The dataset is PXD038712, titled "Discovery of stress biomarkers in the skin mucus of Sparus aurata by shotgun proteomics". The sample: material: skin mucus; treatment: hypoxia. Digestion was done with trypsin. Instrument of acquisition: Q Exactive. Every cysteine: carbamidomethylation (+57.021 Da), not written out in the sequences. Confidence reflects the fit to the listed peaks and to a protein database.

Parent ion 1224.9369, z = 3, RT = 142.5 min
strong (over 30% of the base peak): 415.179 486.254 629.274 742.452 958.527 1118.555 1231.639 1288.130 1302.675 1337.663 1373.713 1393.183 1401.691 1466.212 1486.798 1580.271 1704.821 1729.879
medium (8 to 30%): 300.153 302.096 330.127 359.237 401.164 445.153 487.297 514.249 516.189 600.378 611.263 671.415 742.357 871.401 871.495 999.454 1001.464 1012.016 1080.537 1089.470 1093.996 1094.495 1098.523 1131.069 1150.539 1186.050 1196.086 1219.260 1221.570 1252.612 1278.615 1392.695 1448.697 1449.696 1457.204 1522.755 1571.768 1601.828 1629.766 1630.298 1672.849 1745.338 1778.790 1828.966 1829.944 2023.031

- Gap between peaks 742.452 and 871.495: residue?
  For a gap of 129.043, the match is glutamate (E), with residue mass 129.043.

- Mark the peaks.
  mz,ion
1118.56,y10
1288.13,y25²⁺
1302.68,y12
1729.88,y17
1231.64,y11
415.18,b4
1486.80,y14
1373.71,y13
1580.27,y30²⁺
629.27,b6
1466.21,y28²⁺
958.53,y9
1337.66,y26²⁺
742.45,y7
486.25,a5
1393.18,y27-NH3²⁺
1401.69,y27²⁺
330.13,internal-DDV
1252.61,y24²⁺
1522.76,y29²⁺
302.10,internal-ADD
514.25,b5
1094.50,b21²⁺ M+1
671.42,y6
1186.05,b23²⁺
445.15,internal-DDVD
1098.52,b10
871.40,b8
359.24,y3
1221.57,b24²⁺
1457.20,y28-H2O²⁺
1150.54,b22²⁺
1601.83,y15
1219.26,precursor-NH3³⁺
401.16,internal-ADDV
742.36,b7
999.45,b9
1080.54,y21²⁺
600.38,y5
871.50,y8
2023.03,y20
300.15,b3
1131.07,y22²⁺
1094.00,b21²⁺
1571.77,y30-NH3²⁺
1012.02,y20²⁺
611.26,b6-H2O
487.30,y4
1672.85,y16
1392.70,y27-H2O²⁺

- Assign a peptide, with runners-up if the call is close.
  - LADDVDLEQVANETHGHVGADLAALCSEAALQAIR - 0.99